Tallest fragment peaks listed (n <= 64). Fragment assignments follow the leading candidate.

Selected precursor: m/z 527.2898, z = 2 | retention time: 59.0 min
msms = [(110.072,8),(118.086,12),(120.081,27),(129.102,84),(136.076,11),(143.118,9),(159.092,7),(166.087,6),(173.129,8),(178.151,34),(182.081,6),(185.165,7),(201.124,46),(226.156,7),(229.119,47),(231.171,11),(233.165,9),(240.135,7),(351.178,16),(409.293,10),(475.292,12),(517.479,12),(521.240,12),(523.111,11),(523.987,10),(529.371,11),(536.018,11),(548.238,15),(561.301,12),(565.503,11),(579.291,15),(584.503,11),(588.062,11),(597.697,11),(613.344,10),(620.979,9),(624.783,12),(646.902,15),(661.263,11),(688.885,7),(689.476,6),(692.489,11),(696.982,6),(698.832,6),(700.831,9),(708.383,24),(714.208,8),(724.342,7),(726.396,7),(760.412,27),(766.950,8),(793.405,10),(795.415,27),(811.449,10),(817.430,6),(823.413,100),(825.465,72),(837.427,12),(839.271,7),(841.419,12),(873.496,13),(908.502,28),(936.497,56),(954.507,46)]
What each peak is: 118.09: y1 +V, 231.17: y2 +I, 475.29: y4 +PF, 726.40: y6 +NH, 825.47: y7 +V, 954.51: y8 +E, 229.12: b2 +VE, 579.29: b5 +VNH, 823.41: b7 +PF, 936.50: b8 +I, 201.12: a2, 795.42: a7, 908.50: a8, 351.18: VNH internal, 110.07: imm. H, 120.08: imm. F
Peptide matches:
1. VEVNHPFIV - secure, 99%
Calculated monoisotopic mass: 1052.5655 Da; Precursor mass error: -0.4 ppm; Backbone bonds with an ion: 6 of 8; Precursor neutral mass: 1052.565 Da

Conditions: organism=Homo sapiens. The sample: strain: ECN90 beta-cell line; material: pancreatic beta cells; treatment: interferon-alpha; fraction: odd HPLC fractions pool. The samples were not digested with a protease. The experiment used Q Exactive HF as its mass spectrometer.